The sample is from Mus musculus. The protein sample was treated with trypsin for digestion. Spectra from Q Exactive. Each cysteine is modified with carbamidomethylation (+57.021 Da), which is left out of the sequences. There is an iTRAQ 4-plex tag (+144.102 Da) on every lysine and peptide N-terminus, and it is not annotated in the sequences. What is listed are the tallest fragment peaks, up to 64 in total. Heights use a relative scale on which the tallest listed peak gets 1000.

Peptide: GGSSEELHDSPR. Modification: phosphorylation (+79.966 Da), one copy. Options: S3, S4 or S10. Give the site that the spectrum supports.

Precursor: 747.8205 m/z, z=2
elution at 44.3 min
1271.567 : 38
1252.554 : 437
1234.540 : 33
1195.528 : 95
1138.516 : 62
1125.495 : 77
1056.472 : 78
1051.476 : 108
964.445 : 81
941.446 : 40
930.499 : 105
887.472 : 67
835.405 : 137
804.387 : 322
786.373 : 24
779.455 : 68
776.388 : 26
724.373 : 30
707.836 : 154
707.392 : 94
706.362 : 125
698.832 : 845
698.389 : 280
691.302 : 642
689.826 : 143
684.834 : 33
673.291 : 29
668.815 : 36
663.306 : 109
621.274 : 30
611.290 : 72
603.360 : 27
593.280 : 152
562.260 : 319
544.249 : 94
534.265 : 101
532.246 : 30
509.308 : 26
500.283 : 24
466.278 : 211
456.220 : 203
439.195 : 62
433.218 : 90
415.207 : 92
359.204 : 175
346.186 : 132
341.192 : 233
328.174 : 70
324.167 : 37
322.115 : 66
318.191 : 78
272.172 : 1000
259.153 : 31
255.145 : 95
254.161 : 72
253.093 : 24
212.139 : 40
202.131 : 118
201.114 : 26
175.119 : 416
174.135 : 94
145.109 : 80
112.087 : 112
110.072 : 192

GGSSEELHDS[Phospho]PR, modified at S10. Ion evidence (b5 at 562.260, b6 at 691.302 and b7 at 804.387) fits S10, not S4. b5 at 562.260, b6 at 691.302 and b7 at 804.387 can be explained by S10 but not by S3.

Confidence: very high
Fragment matches: H immonium (110.072), R-NH3 immonium (112.087), tag ion (145.109), a1 (174.135), y1 (175.119), b1 (202.131), internal HD (253.093), y2-H2O (254.161), y2-NH3 (255.145), b2 (259.153), y2 (272.172), a3 (318.191), b3-H2O (328.174), y3-H3PO4 (341.192), b3 (346.186), b4-H2O (415.207), b4 (433.218), y4-H3PO4 (456.220), a5 (534.265), b5-H2O (544.249), b5 (562.260), y5-H3PO4 (593.280), a6 (663.306), b6-H2O (673.291), b6 (691.302), prec-H3PO4^2 (698.832), y6-H3PO4 (706.362), a7 (776.388), b7-H2O (786.373), b7 (804.387), y7-H3PO4 (835.405), b8 (941.446), y8-H3PO4 (964.445), y9-H3PO4 (1051.476), b9 (1056.472), b10-H3PO4 (1125.495), y10-H3PO4 (1138.516), y11-H3PO4 (1195.528)